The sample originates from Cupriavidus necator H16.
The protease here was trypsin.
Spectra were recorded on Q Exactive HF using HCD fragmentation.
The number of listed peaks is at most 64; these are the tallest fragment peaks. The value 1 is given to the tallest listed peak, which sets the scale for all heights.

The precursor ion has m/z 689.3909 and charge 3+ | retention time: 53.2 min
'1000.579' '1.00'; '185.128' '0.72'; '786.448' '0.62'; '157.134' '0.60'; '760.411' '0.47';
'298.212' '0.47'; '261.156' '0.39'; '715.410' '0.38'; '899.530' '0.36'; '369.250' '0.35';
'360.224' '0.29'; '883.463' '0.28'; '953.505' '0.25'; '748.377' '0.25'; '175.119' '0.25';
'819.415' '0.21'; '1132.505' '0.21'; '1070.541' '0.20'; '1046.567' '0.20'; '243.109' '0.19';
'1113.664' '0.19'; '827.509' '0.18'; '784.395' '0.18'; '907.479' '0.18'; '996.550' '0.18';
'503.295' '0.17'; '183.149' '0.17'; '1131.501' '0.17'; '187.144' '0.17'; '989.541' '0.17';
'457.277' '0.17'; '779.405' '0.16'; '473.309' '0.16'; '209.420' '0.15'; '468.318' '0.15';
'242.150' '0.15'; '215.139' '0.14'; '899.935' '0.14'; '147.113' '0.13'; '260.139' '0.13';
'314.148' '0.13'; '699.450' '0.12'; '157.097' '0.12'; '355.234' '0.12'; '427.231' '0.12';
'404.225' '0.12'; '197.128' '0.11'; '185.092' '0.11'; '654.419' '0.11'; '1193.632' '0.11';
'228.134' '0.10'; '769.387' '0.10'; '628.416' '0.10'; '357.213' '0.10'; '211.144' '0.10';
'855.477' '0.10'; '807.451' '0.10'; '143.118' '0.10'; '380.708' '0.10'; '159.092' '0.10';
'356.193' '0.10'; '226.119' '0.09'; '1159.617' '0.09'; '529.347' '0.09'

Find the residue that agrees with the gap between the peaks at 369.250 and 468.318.
Between the peaks lies a gap of 99.068, matching valine (V), for which the residue mass is 99.068.

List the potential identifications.
ALLAVDGANQITLANQIVNK, very high, 99%

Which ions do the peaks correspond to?
147.113 [y1], 157.134 [a2], 185.128 [b2], 187.144 [int IT-CO], 197.128 [int IT-H2O], 215.139 [int IT], 242.150 [int QI], 243.109 [int NQ], 261.156 [y2], 298.212 [b3], 314.148 [int ANQ], 356.193 [int NQI], 360.224 [y3], 369.250 [b4], 427.231 [int ANQI], 468.318 [b5], 473.309 [y4], 715.410 [y6], 786.448 [y7], 899.530 [y8], 953.505 [b10], 1000.579 [y9], 1113.664 [y10]
Probably co-isolated: TRGWEETEAALANMVSAAR, charge 3, m/z 688.34; its peaks: 175.119 [y1], 404.225 [y4], 503.295 [y5], 748.377 [y7], 819.415 [y8], 1131.501 [b10]